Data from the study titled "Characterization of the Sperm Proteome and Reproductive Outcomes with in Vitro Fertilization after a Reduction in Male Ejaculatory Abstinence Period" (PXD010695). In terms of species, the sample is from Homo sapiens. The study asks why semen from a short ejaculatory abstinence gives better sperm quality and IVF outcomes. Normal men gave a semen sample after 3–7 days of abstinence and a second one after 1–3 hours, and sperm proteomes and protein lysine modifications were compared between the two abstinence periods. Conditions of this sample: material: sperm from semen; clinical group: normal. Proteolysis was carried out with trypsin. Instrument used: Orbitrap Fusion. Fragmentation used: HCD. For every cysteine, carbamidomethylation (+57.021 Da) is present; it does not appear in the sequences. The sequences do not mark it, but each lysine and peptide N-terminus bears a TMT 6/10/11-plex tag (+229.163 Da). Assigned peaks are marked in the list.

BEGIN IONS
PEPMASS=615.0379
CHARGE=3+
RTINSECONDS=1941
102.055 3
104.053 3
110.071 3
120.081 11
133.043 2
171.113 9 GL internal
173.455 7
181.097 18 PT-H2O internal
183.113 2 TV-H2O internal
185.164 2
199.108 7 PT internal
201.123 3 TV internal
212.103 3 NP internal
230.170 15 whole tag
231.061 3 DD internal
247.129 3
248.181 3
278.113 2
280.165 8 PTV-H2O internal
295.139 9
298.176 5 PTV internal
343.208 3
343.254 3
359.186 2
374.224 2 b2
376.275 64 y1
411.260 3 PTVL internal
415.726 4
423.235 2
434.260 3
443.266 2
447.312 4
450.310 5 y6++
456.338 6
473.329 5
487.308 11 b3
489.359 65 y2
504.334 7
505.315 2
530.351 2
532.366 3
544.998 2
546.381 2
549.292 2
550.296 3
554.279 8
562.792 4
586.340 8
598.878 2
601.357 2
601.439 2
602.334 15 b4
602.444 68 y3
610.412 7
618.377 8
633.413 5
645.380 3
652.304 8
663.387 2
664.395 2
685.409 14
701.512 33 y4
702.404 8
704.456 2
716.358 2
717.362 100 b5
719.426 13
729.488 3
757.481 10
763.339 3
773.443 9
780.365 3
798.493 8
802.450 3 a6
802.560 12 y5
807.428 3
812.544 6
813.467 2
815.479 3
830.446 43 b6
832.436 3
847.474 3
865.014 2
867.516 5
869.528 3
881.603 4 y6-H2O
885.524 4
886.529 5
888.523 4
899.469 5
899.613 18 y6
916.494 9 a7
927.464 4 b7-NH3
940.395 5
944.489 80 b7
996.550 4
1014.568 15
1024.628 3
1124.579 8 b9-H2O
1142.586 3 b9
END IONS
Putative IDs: {"SGLDDINPTVLLK": "99%"}
Modified residues: only the fixed ones
Molecular formula: C77[13C]8H145N17[15N]2O25
Calculated mass: 1842.0868 Da
Bonds covered: 11 of 12
From protein: Prostaglandin G/H synthase 2 (PTGS2, P35354)
Species: Homo sapiens